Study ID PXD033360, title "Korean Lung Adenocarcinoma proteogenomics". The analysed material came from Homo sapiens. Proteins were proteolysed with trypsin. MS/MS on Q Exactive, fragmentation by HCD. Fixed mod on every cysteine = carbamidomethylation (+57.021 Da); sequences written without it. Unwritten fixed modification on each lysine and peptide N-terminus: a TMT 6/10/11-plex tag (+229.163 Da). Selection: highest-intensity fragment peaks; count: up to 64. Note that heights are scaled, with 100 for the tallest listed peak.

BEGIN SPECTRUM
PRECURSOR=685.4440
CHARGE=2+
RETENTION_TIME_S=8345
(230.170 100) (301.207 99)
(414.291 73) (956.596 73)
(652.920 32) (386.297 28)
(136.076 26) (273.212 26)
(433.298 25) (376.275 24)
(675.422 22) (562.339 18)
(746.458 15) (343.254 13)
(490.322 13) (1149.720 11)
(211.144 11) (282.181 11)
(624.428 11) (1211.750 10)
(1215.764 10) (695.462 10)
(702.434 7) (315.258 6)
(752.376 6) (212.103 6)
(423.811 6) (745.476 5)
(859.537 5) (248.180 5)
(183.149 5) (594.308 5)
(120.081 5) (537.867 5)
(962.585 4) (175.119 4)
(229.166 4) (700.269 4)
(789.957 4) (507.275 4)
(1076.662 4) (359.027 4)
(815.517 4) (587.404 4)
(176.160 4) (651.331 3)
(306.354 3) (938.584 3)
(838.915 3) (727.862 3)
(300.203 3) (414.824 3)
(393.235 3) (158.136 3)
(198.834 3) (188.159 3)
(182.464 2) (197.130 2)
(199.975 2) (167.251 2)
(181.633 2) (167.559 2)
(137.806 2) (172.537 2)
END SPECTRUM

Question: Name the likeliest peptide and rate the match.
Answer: {"AIPLALEGK": 0.99}

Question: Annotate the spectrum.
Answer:
183.149  internal-IP-CO
211.144  internal-IP
230.170  intact tag
273.212  a1
282.181  internal-PLA
301.207  b1
376.275  y1
386.297  a2
414.291  b2
433.298  y2
562.339  y3
624.428  b4
675.422  y4
695.462  b5
746.458  y5
859.537  y6
938.584  y7-H2O
956.596  y7

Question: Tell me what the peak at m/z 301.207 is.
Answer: The signal at m/z 301.207 is annotated b1: the first residue (A), charge 1+.